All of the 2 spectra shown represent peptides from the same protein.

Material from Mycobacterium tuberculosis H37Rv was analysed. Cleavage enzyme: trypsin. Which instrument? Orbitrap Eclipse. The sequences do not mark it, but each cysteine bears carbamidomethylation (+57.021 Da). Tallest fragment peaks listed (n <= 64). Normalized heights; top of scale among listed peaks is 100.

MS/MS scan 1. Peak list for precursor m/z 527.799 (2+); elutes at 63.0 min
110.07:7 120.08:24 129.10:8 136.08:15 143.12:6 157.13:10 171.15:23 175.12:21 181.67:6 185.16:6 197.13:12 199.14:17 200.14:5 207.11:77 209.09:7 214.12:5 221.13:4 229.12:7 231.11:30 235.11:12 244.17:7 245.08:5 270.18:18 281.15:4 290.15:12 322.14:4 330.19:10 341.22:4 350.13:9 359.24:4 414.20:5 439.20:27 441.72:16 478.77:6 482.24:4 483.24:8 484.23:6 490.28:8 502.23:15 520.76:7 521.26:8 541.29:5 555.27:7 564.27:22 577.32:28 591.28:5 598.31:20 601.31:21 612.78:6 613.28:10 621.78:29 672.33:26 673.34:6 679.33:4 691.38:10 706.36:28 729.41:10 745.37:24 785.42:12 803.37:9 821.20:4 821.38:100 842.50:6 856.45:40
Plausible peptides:
1. VVAIAVPDDR 99%
Peak labels: 171.15: a2, 175.12: y1, 199.14: b2, 270.18: b3, 290.15: y2, 502.23: y4, 672.33: y6, 785.42: y7, 856.45: y8
Further peaks fit a co-eluting peptide: SFDESMALR (2+, m/z 528.25): 235.11: b2, 350.13: b3, 359.24: y3, 490.28: y4, 577.32: y5, 706.36: y6, 821.38: y7

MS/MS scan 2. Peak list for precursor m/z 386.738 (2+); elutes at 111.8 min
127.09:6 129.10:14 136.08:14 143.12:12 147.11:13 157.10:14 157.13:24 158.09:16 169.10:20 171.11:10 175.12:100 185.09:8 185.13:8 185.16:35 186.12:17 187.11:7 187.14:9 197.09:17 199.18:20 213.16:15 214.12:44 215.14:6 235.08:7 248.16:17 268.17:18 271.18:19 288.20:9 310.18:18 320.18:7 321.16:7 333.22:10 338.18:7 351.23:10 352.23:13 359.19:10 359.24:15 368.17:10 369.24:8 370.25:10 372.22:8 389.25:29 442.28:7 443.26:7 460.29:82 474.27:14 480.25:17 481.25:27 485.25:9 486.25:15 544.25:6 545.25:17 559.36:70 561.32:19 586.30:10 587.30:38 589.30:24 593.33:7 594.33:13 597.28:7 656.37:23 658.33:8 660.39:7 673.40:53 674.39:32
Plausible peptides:
1. VNVATLR 99%
Peak labels: 143.12: internal-VA-CO, 158.09: y1-NH3, 171.11: internal-VA, 175.12: y1, 186.12: a2, 187.14: internal-TL-CO, 197.09: b2-NH3, 214.12: b2, 215.14: internal-TL, 271.18: y2-NH3, 288.20: y2, 372.22: y3-NH3, 389.25: y3, 442.28: y4-H2O, 443.26: y4-NH3, 460.29: y4, 559.36: y5, 656.37: y6-NH3, 673.40: y6

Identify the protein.
4-hydroxyphenylalkanoate adenylyltransferase (fadD29, P95141).

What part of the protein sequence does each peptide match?
VNVATLR (340-346), VVAIAVPDDR (527-536).

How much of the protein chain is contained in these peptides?
17 of 619 amino acid residues (3%).